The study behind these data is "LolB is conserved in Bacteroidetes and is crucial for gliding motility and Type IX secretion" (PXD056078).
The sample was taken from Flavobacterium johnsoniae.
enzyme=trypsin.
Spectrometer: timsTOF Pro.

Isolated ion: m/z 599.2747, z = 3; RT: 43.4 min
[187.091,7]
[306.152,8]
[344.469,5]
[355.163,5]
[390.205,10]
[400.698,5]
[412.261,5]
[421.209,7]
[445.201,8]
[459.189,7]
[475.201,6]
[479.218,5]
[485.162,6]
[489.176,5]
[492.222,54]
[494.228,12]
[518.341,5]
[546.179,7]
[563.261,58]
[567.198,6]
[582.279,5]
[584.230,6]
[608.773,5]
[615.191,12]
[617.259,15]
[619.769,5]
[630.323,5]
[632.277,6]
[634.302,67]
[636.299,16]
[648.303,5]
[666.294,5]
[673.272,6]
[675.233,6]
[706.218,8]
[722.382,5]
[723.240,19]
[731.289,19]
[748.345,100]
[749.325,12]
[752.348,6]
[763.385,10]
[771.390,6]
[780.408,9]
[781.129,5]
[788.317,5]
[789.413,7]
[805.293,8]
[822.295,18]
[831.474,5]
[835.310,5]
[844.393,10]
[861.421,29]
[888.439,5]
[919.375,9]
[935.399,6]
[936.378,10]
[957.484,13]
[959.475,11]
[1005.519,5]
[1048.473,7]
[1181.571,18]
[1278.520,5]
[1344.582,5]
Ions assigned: 475.201 y4-NH3 | 492.222 y4 | 546.179 b5-NH3 | 563.261 y5 | 617.259 y6-NH3 | 634.302 y6 | 706.218 b6-NH3 | 723.240 b6 | 748.345 y7 | 805.293 b7-NH3 | 822.295 b7 | 844.393 y8-NH3 | 861.421 y8 | 935.399 b8 | 957.484 y9-NH3 | 1048.473 b9 | 1344.582 b13-NH3
Candidates: {"FDDNAC(+57.02)VLLNAAGEMR": "90%"}
Modifications: carbamidomethylation on C6
Calculated monoisotopic mass: 1794.8029 Da
Mass error: -0.4 ppm
Intensity explained: 56%
Bonds covered: 7 of 15
Source protein: Large ribosomal subunit protein uL14 (rplN, A5FMZ0)
Observed mass: 1794.802 Da
Order taken from the database: F1-C6, G13-R16